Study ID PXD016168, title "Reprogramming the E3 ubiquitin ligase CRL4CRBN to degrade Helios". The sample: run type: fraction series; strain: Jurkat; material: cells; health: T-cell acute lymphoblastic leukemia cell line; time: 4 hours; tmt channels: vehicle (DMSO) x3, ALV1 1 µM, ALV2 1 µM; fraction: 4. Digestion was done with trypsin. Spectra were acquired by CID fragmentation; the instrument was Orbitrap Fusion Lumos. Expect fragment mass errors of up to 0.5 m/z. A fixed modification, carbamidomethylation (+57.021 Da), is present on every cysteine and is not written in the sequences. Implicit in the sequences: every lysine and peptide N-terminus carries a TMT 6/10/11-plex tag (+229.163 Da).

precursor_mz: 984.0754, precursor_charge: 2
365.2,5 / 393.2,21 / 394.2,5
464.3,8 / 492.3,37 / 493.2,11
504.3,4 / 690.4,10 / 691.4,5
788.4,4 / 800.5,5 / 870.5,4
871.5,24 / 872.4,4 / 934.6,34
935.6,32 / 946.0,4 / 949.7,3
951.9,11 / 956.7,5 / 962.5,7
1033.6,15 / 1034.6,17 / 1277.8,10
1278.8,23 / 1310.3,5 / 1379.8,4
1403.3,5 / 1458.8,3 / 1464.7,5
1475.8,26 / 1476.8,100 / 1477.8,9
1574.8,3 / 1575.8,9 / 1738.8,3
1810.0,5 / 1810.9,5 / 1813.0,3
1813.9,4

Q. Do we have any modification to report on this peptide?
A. No reportable modification.

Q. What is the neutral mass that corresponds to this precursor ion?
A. 1966.136 Da, the result of (m/z minus 1.00728) times 2.

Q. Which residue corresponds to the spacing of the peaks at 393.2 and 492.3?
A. The peaks are 99.1 apart, matching valine (V) with residue mass 99.1.

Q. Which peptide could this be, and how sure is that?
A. YVPTPFVPYAVQK
Confidence: 0.99

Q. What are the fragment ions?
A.
y2+ 504.3
y6+ 934.6
y9+ 1277.8
y11+ 1475.8
b1+ 393.2
b2+ 492.3
b4+ 690.4
y11-NH3+ 1458.8
b12-NH3+ 1574.8
a1+ 365.2
a2+ 464.3
y7+ or b7+ 1033.6
b1+ 13C 394.2
b2+ 13C 493.2
b4+ 13C 691.4

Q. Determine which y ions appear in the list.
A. y2, y6, y9 and y11.

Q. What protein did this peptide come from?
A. Glucose 1,6-bisphosphate synthase (PGM2L1, Q6PCE3), residues 151 to 163.

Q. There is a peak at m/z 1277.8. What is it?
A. At m/z 1277.8 the ion is y9+, which denotes the last 9 residues (PFVPYAVQK), charge 1+.